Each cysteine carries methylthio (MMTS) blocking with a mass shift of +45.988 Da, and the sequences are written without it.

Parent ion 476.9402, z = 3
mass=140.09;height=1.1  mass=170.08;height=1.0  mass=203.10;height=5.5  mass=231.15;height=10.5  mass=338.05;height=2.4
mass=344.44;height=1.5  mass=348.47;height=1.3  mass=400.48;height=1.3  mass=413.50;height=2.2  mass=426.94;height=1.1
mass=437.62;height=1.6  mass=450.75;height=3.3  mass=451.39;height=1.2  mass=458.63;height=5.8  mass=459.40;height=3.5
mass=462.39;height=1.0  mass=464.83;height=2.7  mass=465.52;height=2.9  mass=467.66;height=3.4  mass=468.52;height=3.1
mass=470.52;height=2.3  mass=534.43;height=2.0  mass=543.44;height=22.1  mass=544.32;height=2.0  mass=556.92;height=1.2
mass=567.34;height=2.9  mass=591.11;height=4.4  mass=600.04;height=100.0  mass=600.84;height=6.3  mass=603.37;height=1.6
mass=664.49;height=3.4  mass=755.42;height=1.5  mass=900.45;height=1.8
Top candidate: TEIGKPEAGATVKK (confidence 90%)
Modified residues: none
Molecular formula: C62H109N17O21
Precursor error: +0.3 ppm
Bond coverage: 6 of 13
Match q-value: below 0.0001
Taxon: Bemisia tabaci
Precursor neutral mass: 1427.799 Da
Residues whose order the peaks leave open: G4-K5, P6-E7, G9-K14
Matched peaks:
mass=140.09;height=1.1 [unassigned]  mass=170.08;height=1.0 [unassigned]  mass=203.10;height=5.5 [a2]  mass=231.15;height=10.5 [b2]  mass=338.05;height=2.4 [unassigned]
mass=344.44;height=1.5 [unassigned]  mass=348.47;height=1.3 [unassigned]  mass=400.48;height=1.3 [unassigned]  mass=413.50;height=2.2 [unassigned]  mass=426.94;height=1.1 [unassigned]
mass=437.62;height=1.6 [unassigned]  mass=450.75;height=3.3 [y9++]  mass=451.39;height=1.2 [unassigned]  mass=458.63;height=5.8 [unassigned]  mass=459.40;height=3.5 [unassigned]
mass=462.39;height=1.0 [unassigned]  mass=464.83;height=2.7 [unassigned]  mass=465.52;height=2.9 [unassigned]  mass=467.66;height=3.4 [unassigned]  mass=468.52;height=3.1 [unassigned]
mass=470.52;height=2.3 [unassigned]  mass=534.43;height=2.0 [y11-H2O++]  mass=543.44;height=22.1 [y11++]  mass=544.32;height=2.0 [unassigned]  mass=556.92;height=1.2 [unassigned]
mass=567.34;height=2.9 [unassigned]  mass=591.11;height=4.4 [unassigned]  mass=600.04;height=100.0 [y12++]  mass=600.84;height=6.3 [unassigned]  mass=603.37;height=1.6 [y6]
mass=664.49;height=3.4 [y13++]  mass=755.42;height=1.5 [b7]  mass=900.45;height=1.8 [unassigned]

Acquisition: Sample organism: Bemisia tabaci. Sample details: material: whole adult insects; medium: cotton seedlings. Digestion enzyme: trypsin. Spectrometer: LTQ Orbitrap Velos. Fragment m/z values are accurate only to about 0.5.